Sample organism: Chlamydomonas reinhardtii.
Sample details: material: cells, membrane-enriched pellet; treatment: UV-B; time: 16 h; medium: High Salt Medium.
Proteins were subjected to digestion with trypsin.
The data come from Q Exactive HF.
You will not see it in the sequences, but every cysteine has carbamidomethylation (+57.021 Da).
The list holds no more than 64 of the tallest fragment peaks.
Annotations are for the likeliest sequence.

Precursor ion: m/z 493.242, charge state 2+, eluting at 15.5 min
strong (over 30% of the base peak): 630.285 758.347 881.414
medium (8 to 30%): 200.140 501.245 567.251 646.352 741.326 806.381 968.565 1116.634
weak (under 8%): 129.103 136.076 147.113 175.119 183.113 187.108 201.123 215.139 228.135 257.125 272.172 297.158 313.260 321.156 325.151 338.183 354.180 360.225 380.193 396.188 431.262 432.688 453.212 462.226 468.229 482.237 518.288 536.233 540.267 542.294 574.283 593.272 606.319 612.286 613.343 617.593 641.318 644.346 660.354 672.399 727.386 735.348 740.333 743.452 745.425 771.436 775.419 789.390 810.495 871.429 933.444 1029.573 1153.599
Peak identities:
175.119  y1
338.183  y2
501.245  y3
630.285  y4
758.347  y5
871.429  y6
228.135  b2
321.156  y2-NH3
740.333  y5-H2O
741.326  y5-NH3
200.140  a2
136.076  Imm-Y
Possible sequences:
1) NLQEYYR - 0.99
Formula: C44H64N12O14; Matched intensity: 43%; Protein: Small ribosomal subunit protein uS4c (rps4, P48270)
Another precursor seems to contribute: DLSHNPAALQAAAAK (3+), giving y1 147.113, y4 360.225, y5 431.262, b4 453.212, b5 567.251, y7 672.399, b8 806.381